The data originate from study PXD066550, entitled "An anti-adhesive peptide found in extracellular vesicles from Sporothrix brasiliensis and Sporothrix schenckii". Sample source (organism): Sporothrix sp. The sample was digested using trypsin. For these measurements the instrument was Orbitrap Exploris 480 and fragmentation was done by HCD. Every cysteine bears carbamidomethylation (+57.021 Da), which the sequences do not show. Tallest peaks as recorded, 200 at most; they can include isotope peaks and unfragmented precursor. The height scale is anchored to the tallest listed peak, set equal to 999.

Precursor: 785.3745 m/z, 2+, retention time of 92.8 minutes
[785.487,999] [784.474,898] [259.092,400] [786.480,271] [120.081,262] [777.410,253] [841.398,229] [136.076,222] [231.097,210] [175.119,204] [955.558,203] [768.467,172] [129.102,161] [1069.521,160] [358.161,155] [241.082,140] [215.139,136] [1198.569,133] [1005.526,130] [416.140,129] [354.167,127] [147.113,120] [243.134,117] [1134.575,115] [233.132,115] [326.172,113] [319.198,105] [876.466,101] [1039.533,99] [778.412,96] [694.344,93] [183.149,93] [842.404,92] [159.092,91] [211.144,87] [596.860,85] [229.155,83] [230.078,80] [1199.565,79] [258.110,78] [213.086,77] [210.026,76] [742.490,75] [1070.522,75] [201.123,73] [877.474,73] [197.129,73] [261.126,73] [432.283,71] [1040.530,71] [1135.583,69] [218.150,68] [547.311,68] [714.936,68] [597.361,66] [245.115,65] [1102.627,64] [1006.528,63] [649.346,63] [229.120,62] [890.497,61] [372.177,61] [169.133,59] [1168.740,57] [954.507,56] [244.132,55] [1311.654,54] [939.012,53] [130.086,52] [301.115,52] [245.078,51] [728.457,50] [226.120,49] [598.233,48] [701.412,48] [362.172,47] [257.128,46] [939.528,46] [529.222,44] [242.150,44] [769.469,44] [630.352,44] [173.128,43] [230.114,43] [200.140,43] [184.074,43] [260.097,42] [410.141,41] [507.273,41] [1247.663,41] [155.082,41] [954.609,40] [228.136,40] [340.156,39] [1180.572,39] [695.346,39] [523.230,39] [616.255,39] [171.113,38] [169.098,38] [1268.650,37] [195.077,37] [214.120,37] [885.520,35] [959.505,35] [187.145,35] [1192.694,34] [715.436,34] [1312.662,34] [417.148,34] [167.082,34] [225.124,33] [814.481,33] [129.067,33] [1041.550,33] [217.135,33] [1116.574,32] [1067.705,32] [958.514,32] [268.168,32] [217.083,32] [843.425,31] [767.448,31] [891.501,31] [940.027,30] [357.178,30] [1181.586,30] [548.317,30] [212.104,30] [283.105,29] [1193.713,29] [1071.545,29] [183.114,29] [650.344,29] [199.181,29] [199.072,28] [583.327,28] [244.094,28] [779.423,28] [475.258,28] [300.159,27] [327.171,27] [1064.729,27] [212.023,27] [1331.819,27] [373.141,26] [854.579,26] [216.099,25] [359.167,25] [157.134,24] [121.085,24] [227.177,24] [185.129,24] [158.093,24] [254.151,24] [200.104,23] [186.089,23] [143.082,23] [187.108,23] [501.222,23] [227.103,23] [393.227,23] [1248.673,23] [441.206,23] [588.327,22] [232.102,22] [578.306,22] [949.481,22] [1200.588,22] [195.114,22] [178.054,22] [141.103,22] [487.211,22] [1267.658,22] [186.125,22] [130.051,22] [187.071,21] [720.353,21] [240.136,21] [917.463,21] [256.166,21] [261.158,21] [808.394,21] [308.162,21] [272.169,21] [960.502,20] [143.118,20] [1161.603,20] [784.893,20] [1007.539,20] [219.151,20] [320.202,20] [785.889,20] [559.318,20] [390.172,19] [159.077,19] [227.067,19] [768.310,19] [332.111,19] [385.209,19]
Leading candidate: EEIEDIFM(ox)DLTAK (99%)
Modifications: oxidation on M8
Formula: C68H108N14O26S
Calculated mass: 1568.7280 Da
Precursor error: +4.1 ppm
Explained intensity: 31%
Backbone bonds with an ion: 10 of 12
Order not fixed by the main ion series: I6-F7
Interpreted peaks: 147.11 is y(1)+ +K, 218.15 is y(2)+ +A, 319.20 is y(3)+ +T, 432.28 is y(4)+ +L, 547.31 is y(5)+ +D, 694.34 is y(6)+ +M(ox), 954.51 is y(8)+ +IF, 1069.52 is y(9)+ +D, 1198.57 is y(10)+ +E, 1311.65 is y(11)+ +I, 259.09 is b(2)+ +EE, 372.18 is b(3)+ +I, 501.22 is b(4)+ +E, 616.26 is b(5)+ +D, 129.10 is y(1)-H2O+, 130.09 is y(1)-NH3+, 200.14 is y(2)-H2O+, 201.12 is y(2)-NH3+, 777.41 is y(7)-CH4SO+, 890.50 is y(8)-CH4SO+, 1005.53 is y(9)-CH4SO+, 1134.58 is y(10)-CH4SO+, 1180.57 is y(10)-H2O+, 241.08 is b(2)-H2O+, 354.17 is b(3)-H2O+, 598.23 is b(5)-H2O+, 231.10 is a(2)+, 358.16 is internal IED, 410.14 is internal FM(ox)D, 120.08 is immonium F, 121.09 is immonium F 13C, 232.10 is a(2)+ 13C, 260.10 is b(2)+ 13C, 320.20 is y(3)+ 13C, 359.17 is internal IED 13C, 548.32 is y(5)+ 13C, 695.35 is y(6)+ 13C, 778.41 is y(7)-CH4SO+ 13C, 891.50 is y(8)-CH4SO+ 13C, 1006.53 is y(9)-CH4SO+ 13C, 1007.54 is y(9)-CH4SO+ 13C2, 1070.52 is y(9)+ 13C, 1135.58 is y(10)-CH4SO+ 13C, 1181.59 is y(10)-H2O+ 13C, 1199.57 is y(10)+ 13C, 1312.66 is y(11)+ 13C